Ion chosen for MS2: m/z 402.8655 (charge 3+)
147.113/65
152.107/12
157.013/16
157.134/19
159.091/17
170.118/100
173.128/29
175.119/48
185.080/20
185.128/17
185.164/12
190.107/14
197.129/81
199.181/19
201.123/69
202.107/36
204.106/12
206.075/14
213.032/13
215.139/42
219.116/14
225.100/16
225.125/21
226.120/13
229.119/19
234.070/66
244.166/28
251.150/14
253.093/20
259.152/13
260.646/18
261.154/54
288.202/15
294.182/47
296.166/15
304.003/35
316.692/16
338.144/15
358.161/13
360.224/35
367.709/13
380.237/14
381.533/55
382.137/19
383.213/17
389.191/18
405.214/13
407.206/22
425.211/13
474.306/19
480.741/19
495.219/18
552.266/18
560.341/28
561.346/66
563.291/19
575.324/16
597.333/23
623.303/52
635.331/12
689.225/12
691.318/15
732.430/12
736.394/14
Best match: M[Oxidation]VSHLAEEFK, fairly confident
Calculated monoisotopic mass: 1205.5751 Da
Cleavages seen: 6 of 9
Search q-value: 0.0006
Protein match: Heat shock-related 70 kDa protein 2 (HSPA2, P34933)
Protein positions: 240-249
Organism: Bos taurus
Neutral mass: 1205.575 Da
Order taken from the database: M1-V2, S3-H4
Ion assignments:
147.113/65 [y(1)]
152.107/12 [unassigned]
157.013/16 [unassigned]
157.134/19 [unassigned]
159.091/17 [unassigned]
170.118/100 [unassigned]
173.128/29 [unassigned]
175.119/48 [unassigned]
185.080/20 [unassigned]
185.128/17 [unassigned]
185.164/12 [unassigned]
190.107/14 [unassigned]
197.129/81 [unassigned]
199.181/19 [unassigned]
201.123/69 [unassigned]
202.107/36 [unassigned]
204.106/12 [unassigned]
206.075/14 [unassigned]
213.032/13 [unassigned]
215.139/42 [unassigned]
219.116/14 [a(2)]
225.100/16 [unassigned]
225.125/21 [unassigned]
226.120/13 [unassigned]
229.119/19 [unassigned]
234.070/66 [unassigned]
244.166/28 [unassigned]
251.150/14 [unassigned]
253.093/20 [unassigned]
259.152/13 [unassigned]
260.646/18 [unassigned]
261.154/54 [unassigned]
288.202/15 [unassigned]
294.182/47 [y(2)]
296.166/15 [unassigned]
304.003/35 [unassigned]
316.692/16 [unassigned]
338.144/15 [unassigned]
358.161/13 [unassigned]
360.224/35 [unassigned]
367.709/13 [unassigned]
380.237/14 [unassigned]
381.533/55 [precursor-64(3+)]
382.137/19 [unassigned]
383.213/17 [unassigned]
389.191/18 [unassigned]
405.214/13 [y(3)-18]
407.206/22 [b(4)-64]
425.211/13 [unassigned]
474.306/19 [unassigned]
480.741/19 [y(8)(2+)]
495.219/18 [unassigned]
552.266/18 [y(4)]
560.341/28 [unassigned]
561.346/66 [unassigned]
563.291/19 [unassigned]
575.324/16 [unassigned]
597.333/23 [unassigned]
623.303/52 [y(5)]
635.331/12 [unassigned]
689.225/12 [unassigned]
691.318/15 [unassigned]
732.430/12 [unassigned]
736.394/14 [y(6)]

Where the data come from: Sample origin: Bos taurus. Sample details: material: hypothalamic arcuate nucleus. The digesting enzyme was trypsin. The peptide ions were fragmented by HCD; the mass spectrometer was Q Exactive HF.